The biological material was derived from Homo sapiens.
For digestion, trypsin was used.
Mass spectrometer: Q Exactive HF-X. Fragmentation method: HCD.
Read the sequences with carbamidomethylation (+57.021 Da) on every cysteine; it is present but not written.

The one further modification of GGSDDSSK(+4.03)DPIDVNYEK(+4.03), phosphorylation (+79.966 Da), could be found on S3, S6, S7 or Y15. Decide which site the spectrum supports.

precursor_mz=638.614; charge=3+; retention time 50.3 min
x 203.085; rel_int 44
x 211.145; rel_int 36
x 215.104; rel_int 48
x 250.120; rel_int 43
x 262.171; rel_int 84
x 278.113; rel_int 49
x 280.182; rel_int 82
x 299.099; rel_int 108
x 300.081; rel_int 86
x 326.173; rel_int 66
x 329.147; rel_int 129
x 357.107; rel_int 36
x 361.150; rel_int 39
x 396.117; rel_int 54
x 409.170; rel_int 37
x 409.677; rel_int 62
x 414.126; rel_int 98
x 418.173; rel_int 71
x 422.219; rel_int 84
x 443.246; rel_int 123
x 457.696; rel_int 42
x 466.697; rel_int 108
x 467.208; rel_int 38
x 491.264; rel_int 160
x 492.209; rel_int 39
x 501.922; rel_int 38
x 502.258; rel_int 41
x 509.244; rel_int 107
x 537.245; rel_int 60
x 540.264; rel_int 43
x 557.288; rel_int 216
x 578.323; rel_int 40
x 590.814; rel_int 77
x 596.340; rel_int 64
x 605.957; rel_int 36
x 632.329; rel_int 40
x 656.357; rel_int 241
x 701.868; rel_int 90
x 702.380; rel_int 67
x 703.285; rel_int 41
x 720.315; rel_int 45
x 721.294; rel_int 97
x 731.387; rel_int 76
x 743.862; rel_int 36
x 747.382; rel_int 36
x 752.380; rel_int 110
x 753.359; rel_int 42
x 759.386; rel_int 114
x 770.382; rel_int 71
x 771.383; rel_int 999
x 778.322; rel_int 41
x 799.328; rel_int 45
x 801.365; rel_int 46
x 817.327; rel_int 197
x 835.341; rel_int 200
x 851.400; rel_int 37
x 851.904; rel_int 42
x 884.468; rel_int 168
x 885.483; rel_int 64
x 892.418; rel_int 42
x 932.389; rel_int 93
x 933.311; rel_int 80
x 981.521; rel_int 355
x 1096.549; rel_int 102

The signal assigned to y12²⁺ at 701.868 and y13²⁺ at 759.386 is compatible with S3 and not with S6. It is S3, and not S7, that fits y12²⁺ at 701.868 and y13²⁺ at 759.386. A fit to y5 at 656.357, y6 at 771.383 and y8 at 981.521 is obtained with S3 and not with Y15. S3 is the modified position, so the peptide reads GGS(+79.97)DDSSK(+4.03)DPIDVNYEK(+4.03).

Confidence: almost certain
Matched peaks: 211.145 = int(PI); 215.104 = int(DV); 250.120 = int(NY-CO); 262.171 = y2-H2O; 278.113 = int(NY); 280.182 = y2; 299.099 = b4-H3PO4; 326.173 = int(DPI); 329.147 = int(DVN); 414.126 = b5-H3PO4; 418.173 = b9-H3PO4²⁺; 422.219 = int(DSSK(+4.03)); 443.246 = y3; 466.697 = b10-H3PO4²⁺; 491.264 = y8²⁺; 492.209 = int(DVNY); 540.264 = y4-NH3; 557.288 = y4; 605.957 = p-H3PO4³⁺; 656.357 = y5; 701.868 = y12²⁺; 720.315 = b8-H3PO4; 759.386 = y13²⁺; 771.383 = y6; 835.341 = b9-H3PO4; 884.468 = y7; 932.389 = b10-H3PO4; 933.311 = b9; 981.521 = y8; 1096.549 = y9